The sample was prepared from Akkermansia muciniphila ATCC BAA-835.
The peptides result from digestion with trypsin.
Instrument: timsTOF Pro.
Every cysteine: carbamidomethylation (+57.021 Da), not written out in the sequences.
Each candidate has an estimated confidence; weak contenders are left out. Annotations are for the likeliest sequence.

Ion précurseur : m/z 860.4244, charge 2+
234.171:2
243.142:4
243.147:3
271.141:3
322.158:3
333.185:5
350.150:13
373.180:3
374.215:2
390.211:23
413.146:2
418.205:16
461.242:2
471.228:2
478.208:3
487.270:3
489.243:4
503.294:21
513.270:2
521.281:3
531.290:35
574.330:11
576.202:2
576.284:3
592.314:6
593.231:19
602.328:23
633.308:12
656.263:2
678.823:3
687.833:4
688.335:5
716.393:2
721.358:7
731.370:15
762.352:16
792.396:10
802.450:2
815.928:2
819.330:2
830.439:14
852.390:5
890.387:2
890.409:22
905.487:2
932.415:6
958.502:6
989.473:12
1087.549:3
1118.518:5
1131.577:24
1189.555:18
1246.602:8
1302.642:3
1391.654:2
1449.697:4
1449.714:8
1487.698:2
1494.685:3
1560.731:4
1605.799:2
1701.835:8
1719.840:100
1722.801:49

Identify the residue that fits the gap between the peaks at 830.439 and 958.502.
The residue mass of glutamine (Q) is 128.059, which matches the gap of 128.063.

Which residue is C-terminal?
It is arginine (R).

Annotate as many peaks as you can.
[(333.185, "y3 +TGR"), (390.211, "y4 +G"), (576.284, "y5 +W"), (633.308, "y6 +G"), (762.352, "y7 +E"), (890.409, "y8 +Q"), (989.473, "y9 +V"), (1118.518, "y10 +E"), (1189.555, "y11 +A"), (1302.642, "y12 +I"), (1449.714, "y13 +F"), (1605.799, "y15 +GV"), (271.141, "b4"), (418.205, "b5 +F"), (531.290, "b6 +I"), (602.328, "b7 +A"), (731.370, "b8 +E"), (830.439, "b9 +V"), (958.502, "b10 +Q"), (1087.549, "b11 +E"), (373.180, "y4-NH3"), (503.294, "a6"), (574.330, "a7"), (802.450, "a9"), (1719.840, "precursor"), (461.242, "FIAE internal")]

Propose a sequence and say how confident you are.
GGGVFIAEVQEGWGTGR [very strong]